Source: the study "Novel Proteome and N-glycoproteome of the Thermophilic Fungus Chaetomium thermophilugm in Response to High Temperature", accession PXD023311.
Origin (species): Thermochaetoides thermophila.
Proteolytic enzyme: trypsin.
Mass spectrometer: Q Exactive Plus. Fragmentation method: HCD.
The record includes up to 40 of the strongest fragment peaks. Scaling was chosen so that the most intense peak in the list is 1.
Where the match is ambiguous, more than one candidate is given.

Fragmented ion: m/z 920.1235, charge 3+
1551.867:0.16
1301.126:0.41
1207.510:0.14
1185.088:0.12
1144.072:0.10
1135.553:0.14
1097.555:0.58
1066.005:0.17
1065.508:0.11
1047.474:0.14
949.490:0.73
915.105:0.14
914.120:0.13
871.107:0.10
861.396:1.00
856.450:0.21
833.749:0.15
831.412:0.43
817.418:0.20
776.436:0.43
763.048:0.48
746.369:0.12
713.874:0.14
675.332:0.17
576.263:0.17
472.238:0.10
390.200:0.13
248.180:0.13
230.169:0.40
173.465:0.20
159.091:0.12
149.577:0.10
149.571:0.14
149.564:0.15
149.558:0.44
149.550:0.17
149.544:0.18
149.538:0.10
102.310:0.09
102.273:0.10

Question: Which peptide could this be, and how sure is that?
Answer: [TMT6plex]-C[Carbamidomethyl]GEVADWC[Carbamidomethyl]PK[TMT6plex]PGSIRDPNLE (99%)

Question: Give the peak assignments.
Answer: [(159.091, "W immonium"), (230.169, "intact tag"), (390.200, "b1"), (472.238, "y4"), (576.263, "b3"), (675.332, "b4"), (746.369, "b5"), (776.436, "y12^2"), (831.412, "b10^2"), (856.450, "y7"), (861.396, "b6"), (914.120, "p-18^3"), (949.490, "y14^2"), (1047.474, "b7"), (1097.555, "y10"), (1135.553, "b16-17^2"), (1144.072, "b16^2"), (1185.088, "y19^2"), (1207.510, "b8"), (1551.867, "y12")]